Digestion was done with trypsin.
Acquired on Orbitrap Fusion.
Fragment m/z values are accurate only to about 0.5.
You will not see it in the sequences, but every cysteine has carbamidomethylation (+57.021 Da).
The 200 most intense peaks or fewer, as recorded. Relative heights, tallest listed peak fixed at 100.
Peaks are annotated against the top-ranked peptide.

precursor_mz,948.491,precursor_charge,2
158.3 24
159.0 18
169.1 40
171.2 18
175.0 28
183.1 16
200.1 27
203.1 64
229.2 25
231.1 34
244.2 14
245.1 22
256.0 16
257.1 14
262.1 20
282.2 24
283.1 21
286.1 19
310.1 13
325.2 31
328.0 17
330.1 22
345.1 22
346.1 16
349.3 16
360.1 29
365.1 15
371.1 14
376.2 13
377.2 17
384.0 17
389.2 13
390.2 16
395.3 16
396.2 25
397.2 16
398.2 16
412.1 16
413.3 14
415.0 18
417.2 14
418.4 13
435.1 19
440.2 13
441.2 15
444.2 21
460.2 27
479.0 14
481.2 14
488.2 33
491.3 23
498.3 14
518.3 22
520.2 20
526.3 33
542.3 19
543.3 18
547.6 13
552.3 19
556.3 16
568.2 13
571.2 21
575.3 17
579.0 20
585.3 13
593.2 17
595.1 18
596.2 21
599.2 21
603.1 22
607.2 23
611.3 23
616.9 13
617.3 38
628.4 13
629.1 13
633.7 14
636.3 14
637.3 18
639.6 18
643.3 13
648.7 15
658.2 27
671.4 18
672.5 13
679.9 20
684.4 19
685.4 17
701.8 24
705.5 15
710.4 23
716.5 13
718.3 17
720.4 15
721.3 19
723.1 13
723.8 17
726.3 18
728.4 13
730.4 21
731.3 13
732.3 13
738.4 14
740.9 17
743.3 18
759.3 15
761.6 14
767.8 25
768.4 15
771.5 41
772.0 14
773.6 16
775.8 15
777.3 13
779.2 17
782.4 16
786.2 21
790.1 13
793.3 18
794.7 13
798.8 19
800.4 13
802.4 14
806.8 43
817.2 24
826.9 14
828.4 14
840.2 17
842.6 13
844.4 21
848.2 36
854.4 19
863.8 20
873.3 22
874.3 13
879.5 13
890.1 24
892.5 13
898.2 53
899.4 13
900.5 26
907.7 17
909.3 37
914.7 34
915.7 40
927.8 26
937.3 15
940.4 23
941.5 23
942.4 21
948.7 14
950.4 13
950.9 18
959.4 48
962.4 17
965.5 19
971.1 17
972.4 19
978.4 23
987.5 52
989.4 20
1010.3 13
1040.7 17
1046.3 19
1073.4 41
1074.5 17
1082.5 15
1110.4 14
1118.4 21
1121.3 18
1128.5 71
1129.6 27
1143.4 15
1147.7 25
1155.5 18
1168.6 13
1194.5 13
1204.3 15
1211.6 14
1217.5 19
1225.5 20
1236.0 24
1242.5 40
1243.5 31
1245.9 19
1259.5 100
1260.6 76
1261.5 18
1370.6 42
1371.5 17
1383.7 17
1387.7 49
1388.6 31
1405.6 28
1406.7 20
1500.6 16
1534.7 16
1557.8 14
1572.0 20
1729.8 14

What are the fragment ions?
y_1 at 175.0; y_2 at 262.1; y_3 at 390.2; y_4 at 518.3; y_5 at 617.3; y_6 at 730.4; y_8 at 959.4; y_9 at 1073.4; y_10 at 1259.5; y_11 at 1387.7; y_12 at 1500.6; b_3 at 325.2; b_4 at 396.2; b_6 at 637.3; b_8 at 937.3; b_5-18 at 491.3; a_2 at 200.1; a_5 at 481.2; y_6+i at 731.3; y_9+i at 1074.5; y_10+i at 1260.6; y_11+i at 1388.6

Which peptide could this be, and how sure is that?
NLPALQWNNDIVQQSR (secure)

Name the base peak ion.
The signal at m/z 1259.5 corresponds to y_10, namely the last 10 residues (WNNDIVQQSR), charge 1+.

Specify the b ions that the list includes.
b3, b4, b6 and b8.